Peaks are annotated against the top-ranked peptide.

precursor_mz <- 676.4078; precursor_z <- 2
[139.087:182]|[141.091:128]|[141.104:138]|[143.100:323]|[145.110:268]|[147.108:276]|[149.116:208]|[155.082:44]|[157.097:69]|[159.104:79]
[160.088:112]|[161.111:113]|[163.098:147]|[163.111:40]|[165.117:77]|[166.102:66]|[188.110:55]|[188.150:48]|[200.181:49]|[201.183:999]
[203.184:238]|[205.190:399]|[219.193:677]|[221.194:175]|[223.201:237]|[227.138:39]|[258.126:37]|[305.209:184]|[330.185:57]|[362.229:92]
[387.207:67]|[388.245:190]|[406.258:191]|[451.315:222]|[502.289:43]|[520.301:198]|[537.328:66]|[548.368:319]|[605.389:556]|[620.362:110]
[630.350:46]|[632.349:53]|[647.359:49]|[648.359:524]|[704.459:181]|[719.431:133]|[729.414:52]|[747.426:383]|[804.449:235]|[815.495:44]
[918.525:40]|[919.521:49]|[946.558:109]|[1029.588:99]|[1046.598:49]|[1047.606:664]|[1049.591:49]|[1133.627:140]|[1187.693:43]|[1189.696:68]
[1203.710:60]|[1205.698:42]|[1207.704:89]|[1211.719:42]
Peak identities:
451.315  y(1) +K[iTRAQ8plex]
548.368  y(2) +P
605.389  y(3) +G
704.459  y(4) +V
946.558  y(6) +NQ
406.258  b(1) +[iTRAQ8plex]-T
520.301  b(2) +N
648.359  b(3) +Q
747.426  b(4) +V
804.449  b(5) +G
815.495  y(5)-NH3
502.289  b(2)-H2O
630.350  b(3)-H2O
729.414  b(4)-H2O
620.362  a(3)
719.431  a(4)
305.209  cleaved tag
Top candidate: [iTRAQ8plex]-TNQVGPK[iTRAQ8plex] [99%]
Molecular formula: C45[13C]14H102N16[15N]2O17; Calculated monoisotopic mass: 1350.8081 Da; Precursor mass error: -5.2 ppm; Intensity explained: 33%; Backbone bonds with an ion: 6 of 6; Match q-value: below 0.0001; Observed mass: 1350.801 Da

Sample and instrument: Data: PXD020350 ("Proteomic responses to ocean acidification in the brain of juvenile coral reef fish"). This one is from Acanthochromis polyacanthus. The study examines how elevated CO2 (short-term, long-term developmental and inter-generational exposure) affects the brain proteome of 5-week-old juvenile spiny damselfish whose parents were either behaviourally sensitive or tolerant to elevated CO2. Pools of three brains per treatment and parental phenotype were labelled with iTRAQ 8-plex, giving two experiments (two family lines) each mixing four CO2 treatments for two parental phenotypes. Proteins were digested with trypsin. Acquired on Q Exactive HF.